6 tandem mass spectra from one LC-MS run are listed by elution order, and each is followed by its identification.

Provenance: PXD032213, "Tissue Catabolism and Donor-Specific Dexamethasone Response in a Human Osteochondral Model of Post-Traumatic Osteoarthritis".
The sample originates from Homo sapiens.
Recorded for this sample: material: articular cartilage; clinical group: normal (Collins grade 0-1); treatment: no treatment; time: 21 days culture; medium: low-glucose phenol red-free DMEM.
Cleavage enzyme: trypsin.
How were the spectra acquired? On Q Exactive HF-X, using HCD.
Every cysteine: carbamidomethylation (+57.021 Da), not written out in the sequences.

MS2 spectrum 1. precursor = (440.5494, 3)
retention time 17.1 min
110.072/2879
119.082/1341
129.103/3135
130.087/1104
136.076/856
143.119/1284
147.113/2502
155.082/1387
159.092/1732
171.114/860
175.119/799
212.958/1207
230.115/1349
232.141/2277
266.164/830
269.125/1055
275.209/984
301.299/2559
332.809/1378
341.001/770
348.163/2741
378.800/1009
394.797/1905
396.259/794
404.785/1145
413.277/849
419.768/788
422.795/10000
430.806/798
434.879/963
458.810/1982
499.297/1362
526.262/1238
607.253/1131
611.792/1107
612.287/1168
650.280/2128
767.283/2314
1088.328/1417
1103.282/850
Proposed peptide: PGNWDNHSHKK
Confidence: firm, 99%
Other possibilities: none
Modified residues: none
Calculated monoisotopic mass: 1318.6167 Da
Cleavages seen: 6 of 10
What each peak is: 147.113: y1 | 275.209: y2 | 499.297: y4 | 526.262: y8 2+ | 611.792: y10 2+ | 155.082: b2 | 269.125: b3 | 129.103: y1-H2O | 130.087: y1-NH3 | 110.072: imm. H | 159.092: imm. W

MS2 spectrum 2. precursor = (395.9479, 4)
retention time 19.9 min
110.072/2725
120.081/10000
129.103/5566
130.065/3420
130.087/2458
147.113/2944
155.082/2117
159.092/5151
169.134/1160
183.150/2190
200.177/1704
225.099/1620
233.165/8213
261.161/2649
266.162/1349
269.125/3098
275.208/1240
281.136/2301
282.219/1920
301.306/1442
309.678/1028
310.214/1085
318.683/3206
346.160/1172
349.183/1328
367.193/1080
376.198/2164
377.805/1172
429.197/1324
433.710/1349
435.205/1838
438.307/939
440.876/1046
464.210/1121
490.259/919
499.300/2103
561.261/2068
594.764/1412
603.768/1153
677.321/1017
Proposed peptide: IFPGNWDN(+0.98)HSHKK
Confidence: good, 95%
Other possibilities: none
Modified residues: deamidation on N8
Calculated monoisotopic mass: 1579.7532 Da
Cleavages seen: 7 of 12
What each peak is: 147.113: y1 | 275.208: y2 | 499.300: y4 | 318.683: y5 2+ | 376.198: y6 2+ | 433.710: y7 2+ | 440.876: y11 3+ | 261.161: b2 | 129.103: y1-H2O | 130.087: y1-NH3 | 309.678: y5-H2O 2+ | 367.193: y6-H2O 2+ | 603.768: y10-NH3 2+ | 233.165: a2 | 155.082: int. PG | 225.099: int. HS | 266.162: int. HK | 269.125: int. PGN | 110.072: imm. H | 120.081: imm. F | 159.092: imm. W

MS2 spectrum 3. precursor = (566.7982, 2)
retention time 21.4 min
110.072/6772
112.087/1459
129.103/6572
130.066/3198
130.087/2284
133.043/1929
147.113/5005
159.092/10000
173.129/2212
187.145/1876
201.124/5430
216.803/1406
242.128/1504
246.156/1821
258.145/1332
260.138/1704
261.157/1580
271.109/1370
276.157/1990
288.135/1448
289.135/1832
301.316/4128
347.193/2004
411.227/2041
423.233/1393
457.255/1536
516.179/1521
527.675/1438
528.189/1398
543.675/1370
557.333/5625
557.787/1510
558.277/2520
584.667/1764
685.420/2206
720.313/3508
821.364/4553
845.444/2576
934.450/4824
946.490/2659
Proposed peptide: WTCKPIAEK
Confidence: firm, 99%
Other possibilities: none
Modified residues: only the fixed ones
Calculated monoisotopic mass: 1131.5747 Da
Cleavages seen: 7 of 8
What each peak is: 147.113: y1 | 276.157: y2 | 347.193: y3 | 557.333: y5 | 685.420: y6 | 845.444: y7 | 423.233: y7 2+ | 946.490: y8 | 288.135: b2 | 129.103: y1-H2O | 130.087: y1-NH3 | 258.145: y2-H2O | 260.138: a2 | 557.787: precursor-H2O 2+ | 558.277: precursor-NH3 2+ | 411.227: int. PIAE | 133.043: imm. C(cam) | 159.092: imm. W

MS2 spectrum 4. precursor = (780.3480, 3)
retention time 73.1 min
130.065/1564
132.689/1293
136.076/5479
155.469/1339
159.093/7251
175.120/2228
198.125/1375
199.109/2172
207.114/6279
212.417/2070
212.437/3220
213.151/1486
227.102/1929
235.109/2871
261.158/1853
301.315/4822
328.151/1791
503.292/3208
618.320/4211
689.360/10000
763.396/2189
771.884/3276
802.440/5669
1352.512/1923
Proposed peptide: AYEDGFHQCDAGWLADQTVR
Confidence: good, 90%
Other possibilities: none
Modified residues: only the fixed ones
Calculated monoisotopic mass: 2338.0073 Da
Cleavages seen: 6 of 19
What each peak is: 175.120: y1 | 503.292: y4 | 618.320: y5 | 689.360: y6 | 802.440: y7 | 235.109: b2 | 207.114: a2 | 136.076: imm. Y | 159.093: imm. W

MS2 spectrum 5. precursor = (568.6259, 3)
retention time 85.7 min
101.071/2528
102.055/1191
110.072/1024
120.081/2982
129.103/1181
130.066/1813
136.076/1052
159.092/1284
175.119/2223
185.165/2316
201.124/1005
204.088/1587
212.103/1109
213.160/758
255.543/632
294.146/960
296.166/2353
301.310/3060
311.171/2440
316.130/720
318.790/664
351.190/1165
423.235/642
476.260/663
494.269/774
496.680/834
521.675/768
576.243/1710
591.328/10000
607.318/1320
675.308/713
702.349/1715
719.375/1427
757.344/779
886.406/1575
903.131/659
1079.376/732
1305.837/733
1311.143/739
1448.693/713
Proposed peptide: NPVPYWEVQPATFR
Confidence: firm, 99%
Other possibilities: none
Modified residues: none
Calculated monoisotopic mass: 1702.8467 Da
Cleavages seen: 8 of 13
What each peak is: 175.119: y1 | 423.235: y3 | 494.269: y4 | 591.328: y5 | 296.166: y5 2+ | 719.375: y6 | 212.103: b2 | 311.171: b3 | 886.406: b7 | 476.260: y4-H2O | 702.349: y6-NH3 | 351.190: y6-H2O 2+ | 294.146: b3-NH3 | 316.130: int. WE | 576.243: int. PYWE | 101.071: imm. Q | 102.055: imm. E | 120.081: imm. F | 136.076: imm. Y | 159.092: imm. W

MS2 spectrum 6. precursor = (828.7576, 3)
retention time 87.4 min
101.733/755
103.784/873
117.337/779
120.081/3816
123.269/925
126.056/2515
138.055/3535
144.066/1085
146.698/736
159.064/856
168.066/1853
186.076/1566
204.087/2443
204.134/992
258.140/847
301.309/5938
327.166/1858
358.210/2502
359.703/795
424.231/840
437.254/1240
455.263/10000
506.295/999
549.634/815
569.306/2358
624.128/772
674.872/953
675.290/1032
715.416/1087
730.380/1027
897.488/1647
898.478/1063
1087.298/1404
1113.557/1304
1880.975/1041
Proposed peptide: KTYIASFQN(+0.98)GIFSESLQNPPGGK
Confidence: good, 85%
Other possibilities: another sequence or form (speculative, 15%)
Modified residues: deamidation on N9
Calculated monoisotopic mass: 2483.2333 Da
Cleavages seen: 7 of 22
What each peak is: 204.134: y2 | 358.210: y4 | 455.263: y5 | 569.306: y6 | 897.488: y9 | 1113.557: y11 | 506.295: b4 | 120.081: imm. F